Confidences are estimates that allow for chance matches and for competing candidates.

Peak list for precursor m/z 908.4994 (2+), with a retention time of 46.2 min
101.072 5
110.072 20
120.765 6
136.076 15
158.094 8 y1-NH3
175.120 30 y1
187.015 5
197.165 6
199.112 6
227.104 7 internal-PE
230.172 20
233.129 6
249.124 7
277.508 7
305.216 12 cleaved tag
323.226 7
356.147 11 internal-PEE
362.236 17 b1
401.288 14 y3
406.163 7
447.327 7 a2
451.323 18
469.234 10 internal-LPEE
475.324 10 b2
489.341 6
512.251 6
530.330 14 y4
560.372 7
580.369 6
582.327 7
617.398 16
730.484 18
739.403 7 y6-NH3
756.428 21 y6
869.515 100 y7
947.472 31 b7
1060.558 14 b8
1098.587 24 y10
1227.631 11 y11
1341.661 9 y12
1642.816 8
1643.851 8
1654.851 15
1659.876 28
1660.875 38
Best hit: (tmtpro)-GINEGGDLPEELLR - 99%
Modified residues: a TMTpro tag on the N-terminus; Monoisotopic mass: 1814.9699 Da; Mass error: +7.9 ppm; Explained intensity: 54%; Bond coverage: 9 of 13; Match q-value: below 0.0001; Protein: Cytohesin-3 (Cyth3, O08967); Organism: Mus musculus

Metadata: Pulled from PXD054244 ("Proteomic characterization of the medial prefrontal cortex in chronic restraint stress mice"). The sample was prepared from Mus musculus. Cleaved with trypsin. The peptides were measured on Orbitrap Fusion Lumos.